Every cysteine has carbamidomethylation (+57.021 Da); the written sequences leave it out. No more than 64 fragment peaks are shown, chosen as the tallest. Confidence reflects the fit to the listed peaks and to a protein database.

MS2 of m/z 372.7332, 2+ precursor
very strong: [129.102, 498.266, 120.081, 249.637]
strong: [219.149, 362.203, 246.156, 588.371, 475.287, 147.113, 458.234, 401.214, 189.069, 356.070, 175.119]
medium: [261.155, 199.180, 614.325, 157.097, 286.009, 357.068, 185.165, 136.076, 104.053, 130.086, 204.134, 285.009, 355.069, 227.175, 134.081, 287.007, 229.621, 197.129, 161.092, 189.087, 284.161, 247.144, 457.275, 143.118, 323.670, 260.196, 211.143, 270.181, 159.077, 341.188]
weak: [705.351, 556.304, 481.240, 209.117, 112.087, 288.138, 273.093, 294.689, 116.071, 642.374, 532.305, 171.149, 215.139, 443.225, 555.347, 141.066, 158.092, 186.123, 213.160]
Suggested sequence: GVILTGGK (0.99)
Formula: C33H61N9O10; Calculated monoisotopic mass: 743.4541 Da; Cleavages seen: 6 of 7; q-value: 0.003; Source protein: aldehyde dehydrogenase (NAD(+)) (AXG93_2782s1170, A0A176WSL2); Protein positions: 365-372; Precursor neutral mass: 743.452 Da; Order taken from the database: G1-V2
Peak annotations: 129.102 = a(2); 130.086 = y(1)-NH3; 147.113 = y(1); 157.097 = b(2); 186.123 = y(2)-H2O; 204.134 = y(2); 261.155 = y(3); 270.181 = b(3); 294.689 = y(6)++; 362.203 = y(4); 457.275 = y(5)-H2O; 475.287 = y(5); 588.371 = y(6)

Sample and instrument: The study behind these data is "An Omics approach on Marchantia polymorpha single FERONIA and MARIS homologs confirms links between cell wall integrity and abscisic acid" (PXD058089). Sample organism: Marchantia polymorpha. Recorded for this sample: run type: fraction series; material: thallus with rhizoids; pooled conditions: Tak-1, Tak-2, Mpfer-1, Mpmri-1; extract: strong cation exchange fractionation; fraction: SCX fraction 6. Digestion protease: trypsin. Data were collected with HCD fragmentation on Q Exactive Plus.